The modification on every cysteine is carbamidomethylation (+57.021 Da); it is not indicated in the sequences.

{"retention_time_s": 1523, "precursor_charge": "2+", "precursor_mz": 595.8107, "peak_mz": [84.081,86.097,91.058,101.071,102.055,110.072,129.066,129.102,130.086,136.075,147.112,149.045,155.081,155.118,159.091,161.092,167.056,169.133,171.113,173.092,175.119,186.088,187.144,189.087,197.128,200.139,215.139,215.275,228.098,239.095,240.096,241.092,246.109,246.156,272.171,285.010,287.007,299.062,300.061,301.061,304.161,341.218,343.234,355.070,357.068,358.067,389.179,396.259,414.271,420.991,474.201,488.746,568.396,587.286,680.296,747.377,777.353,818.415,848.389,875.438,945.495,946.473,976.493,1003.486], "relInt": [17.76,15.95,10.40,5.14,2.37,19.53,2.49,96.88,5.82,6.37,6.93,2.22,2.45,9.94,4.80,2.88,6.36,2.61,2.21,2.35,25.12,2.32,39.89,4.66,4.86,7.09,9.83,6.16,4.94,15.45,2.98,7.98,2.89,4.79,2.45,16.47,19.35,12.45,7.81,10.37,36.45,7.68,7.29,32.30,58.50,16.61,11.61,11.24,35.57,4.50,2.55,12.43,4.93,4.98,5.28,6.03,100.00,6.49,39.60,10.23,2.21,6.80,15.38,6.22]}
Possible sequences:
* TLKAPGGFDER - 99%
Mods: none
Molecular formula: C52H83N15O17
Precursor error: -1.9 ppm
Share of listed intensity explained: 46%
From protein: Extradiol ring-cleavage dioxygenase class III enzyme subunit B domain-containing protein (FRAAL5711, Q0RDX3)
Fragment ions:
* 175.119 = y1 +R
* 304.161 = y2 +E
* 680.296 = y6
* 777.353 = y7 +P
* 389.179 = y7 2+
* 848.389 = y8 +A
* 976.493 = y9 +K
* 488.746 = y9 2+
* 215.139 = b2 +TL
* 343.234 = b3 +K
* 414.271 = b4 +A
* 197.128 = b2-H2O
* 396.259 = b4-H2O
* 187.144 = a2
* 155.081 = internal PG
* 200.139 = internal KA
* 474.201 = internal PGGFD
* 84.081 = K-NH3 immonium
* 86.097 = L/I immonium
* 102.055 = E immonium
Another precursor seems to contribute: TSGAGATWSTPR, 2+, precursor 596.29. Ions: b2 189.087, b3 246.109, y2 272.171, y6 747.377, y7 818.415, y8 875.438, y9 946.473

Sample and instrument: Derived from Frankia alni ACN14a. Conditions of this sample: strain: ACN14a. The peptides come from proteins digested with trypsin. Instrument used: Q Exactive.